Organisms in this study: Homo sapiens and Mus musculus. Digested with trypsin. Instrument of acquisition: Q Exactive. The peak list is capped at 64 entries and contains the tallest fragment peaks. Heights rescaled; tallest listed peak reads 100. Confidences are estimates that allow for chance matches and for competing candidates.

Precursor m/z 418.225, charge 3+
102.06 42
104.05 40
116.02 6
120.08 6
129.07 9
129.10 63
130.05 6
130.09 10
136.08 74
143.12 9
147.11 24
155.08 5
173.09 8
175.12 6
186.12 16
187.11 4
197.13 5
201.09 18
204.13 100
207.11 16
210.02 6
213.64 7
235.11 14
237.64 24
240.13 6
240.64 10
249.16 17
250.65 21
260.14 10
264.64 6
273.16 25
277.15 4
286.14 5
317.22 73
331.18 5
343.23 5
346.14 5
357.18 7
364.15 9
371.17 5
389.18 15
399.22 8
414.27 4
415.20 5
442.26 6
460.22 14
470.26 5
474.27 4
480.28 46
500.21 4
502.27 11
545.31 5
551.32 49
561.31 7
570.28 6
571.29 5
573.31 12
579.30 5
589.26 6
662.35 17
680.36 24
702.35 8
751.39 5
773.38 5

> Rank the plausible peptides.
MKEIAEAYLGK (0.99)

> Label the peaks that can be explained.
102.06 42 Imm-E
104.05 40 Imm-M
116.02 6 n/a
120.08 6 n/a
129.07 9 n/a
129.10 63 y1-H2O
130.05 6 n/a
130.09 10 y1-NH3
136.08 74 Imm-Y
143.12 9 n/a
147.11 24 y1
155.08 5 n/a
173.09 8 int(AE-CO)
175.12 6 n/a
186.12 16 y2-H2O
187.11 4 y2-NH3
197.13 5 n/a
201.09 18 int(AE)
204.13 100 y2
207.11 16 int(AY-CO)
210.02 6 n/a
213.64 7 n/a
235.11 14 int(AY)
237.64 24 n/a
240.13 6 n/a
240.64 10 y4(2+)
249.16 17 int(YL-CO)
250.65 21 n/a
260.14 10 b2
264.64 6 n/a
273.16 25 n/a
277.15 4 int(YL)
286.14 5 n/a
317.22 73 y3
331.18 5 n/a
343.23 5 n/a
346.14 5 int(EAY-H2O)
357.18 7 n/a
364.15 9 int(EAY)
371.17 5 b3-H2O
389.18 15 b3
399.22 8 n/a
414.27 4 n/a
415.20 5 n/a
442.26 6 int(KEIA)
460.22 14 n/a
470.26 5 n/a
474.27 4 a4
480.28 46 y4
500.21 4 n/a
502.27 11 b4
545.31 5 a5
551.32 49 y5
561.31 7 y10(2+)
570.28 6 n/a
571.29 5 n/a
573.31 12 b5
579.30 5 n/a
589.26 6 n/a
662.35 17 y6-H2O
680.36 24 y6
702.35 8 b6
751.39 5 y7
773.38 5 b7